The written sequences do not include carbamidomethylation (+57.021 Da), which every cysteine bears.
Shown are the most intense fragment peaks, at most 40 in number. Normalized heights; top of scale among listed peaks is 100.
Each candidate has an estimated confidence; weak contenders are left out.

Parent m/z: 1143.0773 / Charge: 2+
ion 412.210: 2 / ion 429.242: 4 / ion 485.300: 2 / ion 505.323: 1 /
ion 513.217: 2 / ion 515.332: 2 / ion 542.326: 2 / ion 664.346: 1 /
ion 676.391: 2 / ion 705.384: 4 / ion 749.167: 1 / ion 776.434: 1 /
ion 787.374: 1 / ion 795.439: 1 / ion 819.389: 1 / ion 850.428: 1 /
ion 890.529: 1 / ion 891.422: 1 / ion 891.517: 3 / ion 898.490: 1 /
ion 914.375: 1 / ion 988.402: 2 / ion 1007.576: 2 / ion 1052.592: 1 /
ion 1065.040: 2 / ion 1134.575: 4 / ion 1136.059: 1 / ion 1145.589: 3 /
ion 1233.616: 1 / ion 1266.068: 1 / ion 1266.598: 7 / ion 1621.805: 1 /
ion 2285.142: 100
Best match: SNKVIYAIYNDDDVLMNAVK (confidence 90%)
Bonds covered: 5 of 19; Protein: Quinol:cytochrome c oxidoreductase membrane protein (SAMN05444388_101278, A0A1M5G713); Location: 2-21; Protein's organism: Flavobacterium johnsoniae; Precursor neutral mass: 2284.140 Da
Explained peaks:
m/z 429.242: b4
m/z 542.326: b5
m/z 705.384: b6
m/z 776.434: b7
m/z 1052.592: b9
m/z 412.210: b4-NH3
m/z 1134.575: parent-NH3^2
m/z 2285.142: parent

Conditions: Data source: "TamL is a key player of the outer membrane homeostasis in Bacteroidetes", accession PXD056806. The biological material was derived from Flavobacterium johnsoniae. Proteolysis was carried out with trypsin. The measurements were made on timsTOF Pro.